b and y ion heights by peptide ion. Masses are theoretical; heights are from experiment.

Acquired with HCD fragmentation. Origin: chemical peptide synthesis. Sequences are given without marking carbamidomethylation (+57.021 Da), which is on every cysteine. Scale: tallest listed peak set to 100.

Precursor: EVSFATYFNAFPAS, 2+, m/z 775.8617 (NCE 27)
177.087 2 y2
229.118 4 b2
274.140 100 y3
316.150 2 b3
421.208 9 y4
534.256 3 b5
635.304 2 b6
753.357 2 y7
798.367 3 b7
945.435 3 b8
1059.478 2 b9
1130.515 11 b10
1277.584 4 b11

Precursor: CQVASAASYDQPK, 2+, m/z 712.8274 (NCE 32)
244.166 23 y2
289.096 100 b2
372.224 7 y3
388.165 40 b3
459.202 8 b4
487.251 10 y4
650.314 10 y5
737.346 20 y6
808.384 21 y7
879.421 22 y8
966.453 37 y9
1037.490 61 y10
1136.558 39 y11

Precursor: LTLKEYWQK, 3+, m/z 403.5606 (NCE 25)
147.113 10 y1
215.139 18 b2
275.171 5 y2
441.229 34 y6(2+)
461.251 9 y3
497.771 51 y7(2+)
548.295 100 y8(2+)
585.361 1 b5
624.314 11 y4
748.424 1 b6
753.357 34 y5
881.452 26 y6